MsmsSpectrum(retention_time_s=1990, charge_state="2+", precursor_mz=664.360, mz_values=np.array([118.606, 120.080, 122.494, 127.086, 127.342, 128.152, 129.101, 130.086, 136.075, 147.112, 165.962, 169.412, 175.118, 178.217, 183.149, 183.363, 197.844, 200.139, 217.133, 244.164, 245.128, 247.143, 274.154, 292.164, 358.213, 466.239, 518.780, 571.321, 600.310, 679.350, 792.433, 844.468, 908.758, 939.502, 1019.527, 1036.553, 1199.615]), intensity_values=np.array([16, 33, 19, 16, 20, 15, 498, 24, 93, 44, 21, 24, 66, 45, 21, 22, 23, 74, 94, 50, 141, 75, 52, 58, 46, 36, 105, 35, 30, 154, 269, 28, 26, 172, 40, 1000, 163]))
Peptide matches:
1. KYPFLNVYQR, probability 99%
PTMs: none
Elemental formula: C64H94N16O15
Calculated mass: 1326.7085 Da
From protein: AAA ATPase (Fjoh_4877, A5FA88)
Residues: 550-559
Precursor neutral mass: 1326.705 Da
Order not fixed by the main ion series: N6-V7, Y8-Q9
Marked peaks: y8 = 1036.553 | y6 = 792.433 | y7 = 939.502 | y9 = 1199.615 | y5 = 679.350 | internal-PF = 245.128 | y8++ = 518.780 | internal-PF-CO = 217.133 | immonium Y = 136.075 | y1 = 175.118 | b2 = 292.164 | b2-H2O = 274.154 | internal-PFL = 358.213 | y8-NH3 = 1019.527 | y3 = 466.239 | internal-PFLNV = 571.321 | immonium F = 120.080 | y9++ = 600.310 | b7-H2O = 844.468

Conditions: Source species: Flavobacterium johnsoniae UW101. Conditions of this sample: strain: UW101; extract: SDS-PAGE gel bands, trypsin digest. enzyme=trypsin. These spectra were measured on Orbitrap Fusion Lumos.